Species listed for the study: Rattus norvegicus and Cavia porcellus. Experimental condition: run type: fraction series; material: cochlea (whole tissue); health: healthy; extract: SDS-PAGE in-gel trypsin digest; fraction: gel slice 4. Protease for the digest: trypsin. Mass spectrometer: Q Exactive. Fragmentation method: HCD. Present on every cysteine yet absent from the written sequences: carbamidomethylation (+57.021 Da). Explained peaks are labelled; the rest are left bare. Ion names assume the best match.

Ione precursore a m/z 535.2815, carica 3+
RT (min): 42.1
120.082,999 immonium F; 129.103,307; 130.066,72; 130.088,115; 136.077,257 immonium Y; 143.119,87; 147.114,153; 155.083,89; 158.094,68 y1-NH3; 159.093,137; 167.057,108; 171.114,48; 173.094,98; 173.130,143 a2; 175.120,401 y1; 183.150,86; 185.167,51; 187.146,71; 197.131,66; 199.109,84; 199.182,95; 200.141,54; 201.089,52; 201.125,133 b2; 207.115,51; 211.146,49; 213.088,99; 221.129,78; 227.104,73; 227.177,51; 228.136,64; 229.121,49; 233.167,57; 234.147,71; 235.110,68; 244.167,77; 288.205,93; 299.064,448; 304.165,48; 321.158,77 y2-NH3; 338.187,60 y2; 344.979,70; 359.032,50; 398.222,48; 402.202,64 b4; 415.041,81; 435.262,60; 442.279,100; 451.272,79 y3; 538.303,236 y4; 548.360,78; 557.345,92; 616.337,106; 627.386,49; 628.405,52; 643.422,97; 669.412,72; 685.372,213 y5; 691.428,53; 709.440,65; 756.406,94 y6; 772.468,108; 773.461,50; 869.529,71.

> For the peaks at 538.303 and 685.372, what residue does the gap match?
The gap amounts to 147.069; the matching residue is phenylalanine (F) at residue mass 147.068.

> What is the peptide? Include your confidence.
ISSNLADFAFSLYR (confident)

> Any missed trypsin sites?
No.

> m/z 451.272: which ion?
That peak, m/z 451.272, is y3: the last 3 residues (LYR), charge 1+.

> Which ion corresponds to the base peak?
What appears at m/z 120.082 is immonium F, namely the immonium ion of phenylalanine.